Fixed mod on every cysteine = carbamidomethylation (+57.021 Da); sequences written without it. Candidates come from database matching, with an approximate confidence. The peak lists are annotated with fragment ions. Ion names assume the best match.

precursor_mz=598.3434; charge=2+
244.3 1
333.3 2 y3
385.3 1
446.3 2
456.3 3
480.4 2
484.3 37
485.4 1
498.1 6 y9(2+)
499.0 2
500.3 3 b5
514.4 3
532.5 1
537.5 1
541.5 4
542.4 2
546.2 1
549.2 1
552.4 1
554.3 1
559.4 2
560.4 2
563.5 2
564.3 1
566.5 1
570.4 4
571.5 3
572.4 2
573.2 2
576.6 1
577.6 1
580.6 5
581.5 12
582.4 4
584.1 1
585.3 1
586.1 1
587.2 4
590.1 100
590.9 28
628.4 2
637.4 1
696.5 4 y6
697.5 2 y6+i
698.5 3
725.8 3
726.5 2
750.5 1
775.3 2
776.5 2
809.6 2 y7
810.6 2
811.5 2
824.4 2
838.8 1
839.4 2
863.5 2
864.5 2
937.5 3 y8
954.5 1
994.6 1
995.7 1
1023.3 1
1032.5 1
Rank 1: NSGQLHLLSVK
P(correct): 99%
Monoisotopic mass: 1194.6721 Da
Precursor mass error: +0.1 ppm
Backbone bonds with an ion: 5 of 10
Stretches of unproven order: N1-S2, H6-L8, S9-K11

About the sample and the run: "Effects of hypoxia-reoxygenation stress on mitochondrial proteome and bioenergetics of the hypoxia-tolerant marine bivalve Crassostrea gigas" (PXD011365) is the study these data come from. Species sampled: Magallana gigas. Sample conditions: material: gill mitochondria; extract: phosphoprotein-enriched mitochondrial proteins. Digestion: trypsin. Fragmentation: CID. Fragment m/z values are accurate only to about 0.5.